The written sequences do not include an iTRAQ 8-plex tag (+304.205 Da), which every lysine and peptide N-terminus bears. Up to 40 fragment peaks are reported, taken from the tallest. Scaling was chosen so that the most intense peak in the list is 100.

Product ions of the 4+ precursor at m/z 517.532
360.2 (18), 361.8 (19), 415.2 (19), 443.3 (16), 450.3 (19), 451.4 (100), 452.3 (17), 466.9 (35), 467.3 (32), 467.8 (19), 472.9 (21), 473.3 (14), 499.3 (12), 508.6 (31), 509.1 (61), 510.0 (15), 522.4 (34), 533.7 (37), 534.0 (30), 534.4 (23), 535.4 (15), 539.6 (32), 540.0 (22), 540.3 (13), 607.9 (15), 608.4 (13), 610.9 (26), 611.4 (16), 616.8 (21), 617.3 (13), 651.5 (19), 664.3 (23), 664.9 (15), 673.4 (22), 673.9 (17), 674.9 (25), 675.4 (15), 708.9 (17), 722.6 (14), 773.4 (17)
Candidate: DDPSQSANLLAEAK (0.99)
Elemental formula: C74[13C]14H147N23[15N]2O31; Theoretical neutral mass: 2066.1105 Da; Explained intensity: 33%; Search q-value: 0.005; Source protein: Immunoglobulin G-binding protein A (spa, P38507); Protein's organism: Staphylococcus aureus; Stretches of unproven order: D1-S4, S6-L9
Fragment ions:
y1	451.4
y1 13C	452.3
y2	522.4
y9^2+	610.9
b9^2+	616.8
y3	651.5
b10^2+	673.4
y10^2+	674.9
b11^2+	708.9
y4	722.6
b12^2+	773.4

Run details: The sample was prepared from Mus musculus. Recorded for this sample: strain: Ht22; material: cells; extract: PI3K p85 immunoprecipitate; mixed channels: astrocyte conditioned media x3, cell-free media x3, blocking-peptide negative control. The sample was digested using trypsin. Spectra were acquired by CID fragmentation; the instrument was Orbitrap Fusion. Expect fragment mass errors of up to 0.5 m/z.